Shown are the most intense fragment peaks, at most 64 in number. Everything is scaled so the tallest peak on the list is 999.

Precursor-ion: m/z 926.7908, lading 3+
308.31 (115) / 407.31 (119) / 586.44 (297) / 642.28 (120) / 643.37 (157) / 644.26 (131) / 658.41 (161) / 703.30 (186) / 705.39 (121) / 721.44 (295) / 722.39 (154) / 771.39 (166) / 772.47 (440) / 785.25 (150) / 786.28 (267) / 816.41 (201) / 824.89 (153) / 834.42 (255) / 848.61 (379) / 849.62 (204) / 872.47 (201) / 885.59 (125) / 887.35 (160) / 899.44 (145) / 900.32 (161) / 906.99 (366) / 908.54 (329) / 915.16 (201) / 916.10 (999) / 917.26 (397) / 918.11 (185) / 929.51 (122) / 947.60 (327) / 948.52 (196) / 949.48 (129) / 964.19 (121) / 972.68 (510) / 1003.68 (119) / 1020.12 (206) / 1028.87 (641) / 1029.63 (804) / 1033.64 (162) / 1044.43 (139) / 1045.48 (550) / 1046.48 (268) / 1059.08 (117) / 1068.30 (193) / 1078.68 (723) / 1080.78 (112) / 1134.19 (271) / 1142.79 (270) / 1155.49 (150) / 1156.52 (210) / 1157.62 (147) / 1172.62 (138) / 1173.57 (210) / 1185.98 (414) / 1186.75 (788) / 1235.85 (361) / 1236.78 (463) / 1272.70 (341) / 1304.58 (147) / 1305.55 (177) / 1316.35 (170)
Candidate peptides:
1) YAATSQVLLPSKDVMQ(+0.98)GTDEHVVC(+57.02)K isolated at M+1 (confidence 90%)
PTMs: deamidation on Q16 and carbamidomethylation on C24
Formula: C119H193N31O41S2
Monoisotopic mass: 2776.3412 Da
Share of listed intensity explained: 45%
Bond coverage: 13 of 24
From protein: Immunoglobulin heavy constant mu (IGHM, P01871)
Protein positions: 65-89
Species: Homo sapiens
Observed mass: 2777.351 Da (M+1 peak)
Residues whose order the peaks leave open: Y1-A2, P10-V14, Q16-D19, H21-C24
Annotated peaks: 916.10 is y16++; 1078.68 is y19++; 1028.87 is y18++; 972.68 is y17++; 1236.78 is y22++; 1185.98 is y21++; 848.61 is y23+++; 947.60 is b9; 721.44 is b7; 1142.79 is y20++; 834.42 is b8; 1173.57 is y10; 1156.52 is y10-NH3; 816.41 is b8-H2O; 948.52 is b9 iso1; 703.30 is b7-H2O; 1316.35 is b24++; 771.39 is y6; 722.39 is b7 iso1; 1155.49 is y10-H2O; 1157.62 is y10-NH3 iso1; 1304.58 is y11; 1044.43 is y9 or b10; 929.51 is b9-H2O; 642.28 is y5; 407.31 is b4

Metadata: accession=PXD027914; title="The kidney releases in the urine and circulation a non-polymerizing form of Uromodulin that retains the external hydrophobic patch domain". The sample material stems from Homo sapiens. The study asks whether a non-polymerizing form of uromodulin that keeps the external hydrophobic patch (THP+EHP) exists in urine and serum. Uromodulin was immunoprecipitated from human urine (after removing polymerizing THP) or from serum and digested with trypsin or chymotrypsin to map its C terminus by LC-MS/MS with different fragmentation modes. Sample details: method: Orbitrap Fusion Lumos, trypsin digest, CID. enzyme=trypsin. For these spectra the fragmentation method was CID. The fragment scans are low resolution (about ±0.5 m/z).